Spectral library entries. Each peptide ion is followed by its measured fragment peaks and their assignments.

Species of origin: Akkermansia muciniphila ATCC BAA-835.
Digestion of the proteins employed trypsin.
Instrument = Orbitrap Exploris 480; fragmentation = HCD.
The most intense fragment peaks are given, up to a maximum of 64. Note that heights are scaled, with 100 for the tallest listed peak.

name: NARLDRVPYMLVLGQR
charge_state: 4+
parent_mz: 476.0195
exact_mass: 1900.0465
m_z: [101.071,104.053,120.081,129.102,136.075,158.092,169.061,171.113,175.119,185.165,186.088,213.160,237.146,286.151,286.679,303.178,325.159,326.147,343.172,360.199,363.703,413.239,417.245,453.252,455.271,456.255,461.763,473.283,484.274,488.257,529.299,543.297,552.774,554.293,564.818,566.828,570.294,570.818,571.310,572.351,586.321,594.819,596.998,600.300,600.816,602.311,608.319,608.816,631.349,632.334,651.361,651.723,656.844,657.382,664.870,665.358,665.507,685.440,700.895,714.893,716.373,804.457,808.445,1068.553]
int: [2,11,6,7,3,2,1,1,11,4,3,2,6,2,1,4,3,2,4,57,2,4,1,2,1,5,1,83,1,2,19,53,2,1,1,2,3,1,2,27,1,39,2,3,2,2,3,100,1,2,47,1,2,3,1,86,1,7,18,41,3,1,3,1]
ann: ["imm Q","imm M",null,null,"imm Y","a2","b2-NH3","int(LG)","y1","int(LV-CO)","b2","int(LV)","y4++","y2-NH3","y5++","y2","b3-NH3",null,"y3-NH3","y3","b6++","b7++",null,"b8-NH3++","b4","y4-NH3","b8++","y4",null,null,null,"b9++",null,null,null,null,"b5",null,null,"y5",null,null,null,"b10-NH3++",null,null,null,"b10++",null,null,null,null,"b11-NH3++",null,null,"b11++",null,"y6",null,"b12++",null,null,"b7-NH3","b9-NH3"]
Reliability: 99%

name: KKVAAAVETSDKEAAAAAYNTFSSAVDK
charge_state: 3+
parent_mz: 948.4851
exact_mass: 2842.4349
m_z: [129.102,147.113,257.197,262.140,356.265,361.207,427.303,432.250,498.339,519.278,569.378,606.309,614.850,668.445,670.357,679.370,714.888,736.413,750.408,753.379,771.931,776.917,777.421,785.926,797.490,807.450,821.444,854.425,856.965,872.433,876.801,898.542,929.105,931.454,938.495,942.486,942.817,968.468,995.514,1002.475,1046.046,1046.534,1073.514,1088.521,1089.004,1100.595,1101.583,1131.531,1138.054,1138.542,1173.563,1202.570,1209.078,1242.627,1244.603,1273.606,1292.159,1294.136,1344.643,1349.679,1358.192,1415.684,1486.722,1615.768]
int: [78,13,36,30,33,17,23,15,33,18,32,31,14,40,13,35,56,13,90,24,12,10,11,100,23,13,99,30,87,13,16,11,16,12,35,15,33,60,14,12,11,15,13,13,15,28,16,97,15,20,24,88,18,11,32,82,11,46,57,12,12,30,21,11]
ann: ["b2++","y1","b2","y2","b3","y3","b4","y4","b5","y5","b6","y6","b12++","b7",null,"b13++","b14++",null,"b15++","y7",null,"b16-H2O++","b16-H2O++ isotope","b16++","b8",null,"b17++","y8","b18++","y17++",null,"b9",null,null,"b19++","prec-H2O+++","prec-NH3+++","y9","b20++",null,"b21++",null,null,null,null,"b11",null,"y10",null,null,"y23++","y11","y24++",null,"y25++","y12",null,"y26++","y13",null,null,"y14","y15","y16"]
Reliability: 99%

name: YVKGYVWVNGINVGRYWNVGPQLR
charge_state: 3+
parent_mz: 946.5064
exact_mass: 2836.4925
m_z: [105.172,110.071,120.081,129.102,136.075,143.081,159.092,175.120,228.171,235.144,263.139,349.186,420.260,448.255,476.248,583.328,611.323,682.391,710.390,733.401,779.914,783.435,853.465,853.788,859.134,859.462,864.963,892.152,892.484,896.462,910.501,913.488,918.017,918.497,921.989,923.474,928.494,929.487,937.493,937.982,938.468,939.265,939.515,940.815,941.168,941.488,971.526,997.528,1034.251,1034.509,1064.572,1065.553,1066.018,1114.102,1116.053,1116.538,1118.558,1195.634,1197.147,1215.630,1224.145,1224.645,1279.675,1288.194]
int: [5,4,3,52,17,3,4,4,5,22,6,3,3,16,2,6,9,3,9,4,3,3,4,6,44,77,7,3,7,4,3,4,4,3,19,3,3,4,3,6,4,3,3,6,5,3,23,3,3,3,50,31,7,35,4,4,3,15,3,4,60,100,4,21]
ann: [null,null,null,null,"imm Y",null,"imm W","y1","int(VK)","a2","b2","int(KGY)","a4","b4",null,"a5","b5","a6","b6",null,"y13++",null,"b15++",null,"y22+++","y22+++ isotope","y15++","y23+++","y23+++ isotope","b7",null,"y16-NH3++",null,null,"y16++",null,null,null,null,null,null,null,null,null,null,null,"y17++",null,null,null,"y18++",null,null,"y19++",null,null,null,"y20++",null,"y21-NH3++","y21++","y21++ isotope","b11","y22++"]
Reliability: 99%

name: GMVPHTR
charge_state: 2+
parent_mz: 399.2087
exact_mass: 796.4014
m_z: [110.071,113.071,129.102,130.086,161.074,175.120,189.069,207.116,235.119,242.187,243.116,246.638,255.643,276.167,288.138,305.177,371.241,396.200,413.226,465.253,475.242,492.266,493.254,510.278,609.348]
int: [1,12,3,1,18,5,28,5,6,1,2,3,31,4,2,4,3,1,10,1,1,2,5,100,12]
ann: ["imm H",null,null,null,"a2","y1","b2",null,"int(PH)",null,null,"y4-H2O++","y4++","y2","b3","y5++",null,"y3-NH3","y3",null,null,"y4-H2O","y4-NH3","y4","y5"]
Reliability: 99%